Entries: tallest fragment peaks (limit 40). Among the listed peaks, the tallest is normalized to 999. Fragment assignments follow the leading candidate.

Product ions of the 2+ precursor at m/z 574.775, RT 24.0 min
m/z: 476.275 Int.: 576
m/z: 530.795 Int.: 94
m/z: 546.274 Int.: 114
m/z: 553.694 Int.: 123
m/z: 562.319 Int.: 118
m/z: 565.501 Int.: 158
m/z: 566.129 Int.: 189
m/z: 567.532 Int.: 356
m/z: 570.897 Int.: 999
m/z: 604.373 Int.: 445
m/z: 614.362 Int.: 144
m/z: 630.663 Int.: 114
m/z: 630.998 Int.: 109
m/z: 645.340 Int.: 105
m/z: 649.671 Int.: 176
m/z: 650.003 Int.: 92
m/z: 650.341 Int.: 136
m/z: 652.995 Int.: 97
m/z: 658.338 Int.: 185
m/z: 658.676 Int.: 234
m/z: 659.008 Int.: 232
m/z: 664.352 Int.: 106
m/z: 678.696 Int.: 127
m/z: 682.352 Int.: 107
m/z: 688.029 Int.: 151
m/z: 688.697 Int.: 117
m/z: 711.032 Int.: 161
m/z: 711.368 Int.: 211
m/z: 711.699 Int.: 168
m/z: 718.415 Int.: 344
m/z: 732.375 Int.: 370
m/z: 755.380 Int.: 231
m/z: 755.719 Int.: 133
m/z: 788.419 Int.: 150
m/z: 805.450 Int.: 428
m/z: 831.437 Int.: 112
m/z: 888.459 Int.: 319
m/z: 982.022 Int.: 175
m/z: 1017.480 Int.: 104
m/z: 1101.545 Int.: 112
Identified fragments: y4 (546.274), y5 (645.340), y6 (732.375), y7 (831.437), y8 (888.459)
Putative peptide: MEGVSVGQRW
Assignment confidence: 0.90
Could also be: n/a
Mods: none | Chemical formula: C49H77N15O15S | Monoisotopic mass: 1147.5444 Da | Intensity explained: 12% | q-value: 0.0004 | Protein match: Tetratricopeptide repeat protein 38 (TTC38, Q5R3I4) | Location: 304-313 | Organism: Homo sapiens | Measured neutral mass: 1147.535 Da | Order not shown by the fragments: M1-E2, G7-W10

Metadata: Species sampled: Homo sapiens. The sample: material: pleural effusion cells; clinical group: epithelioid malignant pleural mesothelioma; extract: HLA class I peptides (W6/32 immunoprecipitation). The peptides under study were measured in the absence of a protease digestion step. The peptides were measured on Bruker Daltonics timsTOF series.